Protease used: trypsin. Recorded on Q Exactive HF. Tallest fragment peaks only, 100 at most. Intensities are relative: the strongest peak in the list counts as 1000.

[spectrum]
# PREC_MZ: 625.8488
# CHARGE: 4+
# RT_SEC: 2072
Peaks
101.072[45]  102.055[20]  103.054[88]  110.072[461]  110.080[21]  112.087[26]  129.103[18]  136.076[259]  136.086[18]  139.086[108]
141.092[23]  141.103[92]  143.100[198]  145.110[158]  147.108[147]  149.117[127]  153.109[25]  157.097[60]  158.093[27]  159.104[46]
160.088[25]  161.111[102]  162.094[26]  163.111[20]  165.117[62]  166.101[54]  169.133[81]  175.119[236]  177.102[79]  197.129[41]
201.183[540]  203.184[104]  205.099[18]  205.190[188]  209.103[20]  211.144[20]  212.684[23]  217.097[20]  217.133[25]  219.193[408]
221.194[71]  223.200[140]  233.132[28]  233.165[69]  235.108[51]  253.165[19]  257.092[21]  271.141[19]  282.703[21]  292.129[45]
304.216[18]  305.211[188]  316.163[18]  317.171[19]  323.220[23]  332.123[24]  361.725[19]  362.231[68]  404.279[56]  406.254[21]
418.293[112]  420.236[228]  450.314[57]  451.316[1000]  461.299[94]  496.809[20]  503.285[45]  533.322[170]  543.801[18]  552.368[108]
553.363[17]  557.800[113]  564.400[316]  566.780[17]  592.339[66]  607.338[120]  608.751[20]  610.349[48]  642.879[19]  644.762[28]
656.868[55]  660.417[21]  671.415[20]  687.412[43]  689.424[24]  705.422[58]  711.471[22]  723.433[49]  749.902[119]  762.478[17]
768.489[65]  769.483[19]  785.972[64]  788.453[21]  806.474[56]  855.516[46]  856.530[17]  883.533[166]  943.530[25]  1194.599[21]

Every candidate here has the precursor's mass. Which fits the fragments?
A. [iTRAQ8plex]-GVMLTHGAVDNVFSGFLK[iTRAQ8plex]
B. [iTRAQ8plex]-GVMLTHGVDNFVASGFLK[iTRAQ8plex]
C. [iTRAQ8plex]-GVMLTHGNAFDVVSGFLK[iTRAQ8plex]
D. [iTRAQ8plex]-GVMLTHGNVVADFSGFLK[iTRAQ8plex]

Option D.

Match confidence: 99%
Fragment ions: {"110.072": "Imm-H", "271.141": "internal-GNV", "282.703": "y2 2+", "292.129": "internal-FSG", "305.211": "intact tag", "362.231": "b1", "451.316": "y1", "461.299": "b2", "557.800": "b8 2+", "564.400": "y2", "592.339": "b3", "607.338": "b9 2+", "656.868": "b10 2+", "687.412": "b4-H2O", "705.422": "b4", "711.471": "y3", "749.902": "b12 2+", "768.489": "y4", "788.453": "b5-H2O", "806.474": "b5", "855.516": "y5", "943.530": "b6"}